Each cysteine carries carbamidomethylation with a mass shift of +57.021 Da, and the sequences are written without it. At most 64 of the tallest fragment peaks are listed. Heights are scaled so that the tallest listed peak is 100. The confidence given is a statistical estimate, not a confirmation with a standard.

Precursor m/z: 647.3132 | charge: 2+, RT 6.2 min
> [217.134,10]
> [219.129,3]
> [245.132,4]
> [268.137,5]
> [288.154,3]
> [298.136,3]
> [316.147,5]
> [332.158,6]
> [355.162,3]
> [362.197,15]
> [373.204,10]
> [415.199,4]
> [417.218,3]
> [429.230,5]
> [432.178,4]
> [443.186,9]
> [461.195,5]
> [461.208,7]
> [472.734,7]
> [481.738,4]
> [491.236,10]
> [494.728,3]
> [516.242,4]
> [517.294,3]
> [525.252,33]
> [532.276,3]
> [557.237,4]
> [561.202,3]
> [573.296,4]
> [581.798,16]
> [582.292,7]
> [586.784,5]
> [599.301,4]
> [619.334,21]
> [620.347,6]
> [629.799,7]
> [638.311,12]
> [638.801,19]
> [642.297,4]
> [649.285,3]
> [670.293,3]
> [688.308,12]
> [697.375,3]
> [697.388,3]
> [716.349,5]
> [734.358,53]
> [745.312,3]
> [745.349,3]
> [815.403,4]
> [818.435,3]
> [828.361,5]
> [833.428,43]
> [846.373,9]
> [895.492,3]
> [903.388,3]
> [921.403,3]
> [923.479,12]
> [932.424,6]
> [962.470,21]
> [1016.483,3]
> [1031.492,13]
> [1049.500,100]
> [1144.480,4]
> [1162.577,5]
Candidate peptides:
1. MISEVDKEGTGK (0.99)
Modifications: none | Calculated monoisotopic mass: 1292.6282 Da | Precursor error: -12.6 ppm | Explained intensity: 74% | Observed mass: 1292.612 Da | Order taken from the database: G9-K12
Fragment assignments: 362.197 y4; 491.236 y5; 619.334 y6; 734.358 y7; 833.428 y8; 417.218 y8++; 962.470 y9; 481.738 y9++; 1049.500 y10; 525.252 y10++; 1162.577 y11; 581.798 y11++; 245.132 b2; 332.158 b3; 461.208 b4; 932.424 b8; 288.154 y3-NH3; 716.349 y7-H2O; 815.403 y8-H2O; 472.734 y9-H2O++; 1031.492 y10-H2O; 516.242 y10-H2O++; 573.296 y11-NH3++; 443.186 b4-H2O; 217.134 a2; 638.311 p-H2O++; 638.801 p-NH3++; 298.136 int. SEV-H2O; 316.147 int. SEV; 429.230 int. ISEV

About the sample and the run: The digesting enzyme was trypsin. The instrument used was timsTOF Pro.